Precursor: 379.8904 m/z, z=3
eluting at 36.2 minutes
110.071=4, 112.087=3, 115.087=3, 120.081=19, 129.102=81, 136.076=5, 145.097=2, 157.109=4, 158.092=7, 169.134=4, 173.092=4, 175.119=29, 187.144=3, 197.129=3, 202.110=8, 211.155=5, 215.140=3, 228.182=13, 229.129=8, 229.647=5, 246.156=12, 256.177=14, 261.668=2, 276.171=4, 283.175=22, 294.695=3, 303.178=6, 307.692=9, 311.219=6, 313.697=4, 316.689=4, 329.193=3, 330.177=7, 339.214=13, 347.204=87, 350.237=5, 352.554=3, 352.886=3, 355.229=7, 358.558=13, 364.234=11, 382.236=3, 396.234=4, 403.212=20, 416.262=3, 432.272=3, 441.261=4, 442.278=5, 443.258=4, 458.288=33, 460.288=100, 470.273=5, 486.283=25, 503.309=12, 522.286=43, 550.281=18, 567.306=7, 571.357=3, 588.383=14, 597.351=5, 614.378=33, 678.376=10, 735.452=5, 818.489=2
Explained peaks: immonium R-NH3 at 112.087, b2-NH3++ at 120.081, internal TA-CO at 145.097, y1-H2O at 157.109, y1-NH3 at 158.092, internal TA at 173.092, y1 at 175.119, internal IT-CO at 187.144, internal IT-H2O at 197.129, b3++ at 202.110, internal IT at 215.140, a2 at 228.182, y2-NH3 at 229.129, y2 at 246.156, b2 at 256.177, internal FK at 276.171, y5++ at 294.695, y3-H2O at 329.193, y3-NH3 at 330.177, b3-CH4SO at 339.214, y3 at 347.204, prec-CH4SO+++ at 358.558, b6++ at 396.234, b3 at 403.212, y4-H2O at 442.278, y4-NH3 at 443.258, y4 at 460.288, b4-CH4SO at 486.283, a4 at 522.286, b4 at 550.281, y5-NH3 at 571.357, y5 at 588.383, b5-CH4SO at 614.378, b5 at 678.376, y6 at 735.452, y7-CH4SO at 818.489
Match: RVM[Oxidation]FKITAR
Assignment confidence: firm
Also possible: none close
PTMs: oxidation on M3 | Formula: C50H88N16O12S | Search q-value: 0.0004 | Neutral mass: 1136.649 Da | Order not shown by the fragments: R1-V2

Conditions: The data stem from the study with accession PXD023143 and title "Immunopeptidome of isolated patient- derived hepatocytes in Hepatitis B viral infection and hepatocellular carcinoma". The sample is from Homo sapiens. Sample conditions: extract: HLA-I bound peptides (immunoprecipitation). The experiment did not involve protease digestion of the sample. The spectra come from Orbitrap Fusion Lumos, and fragmentation was by HCD.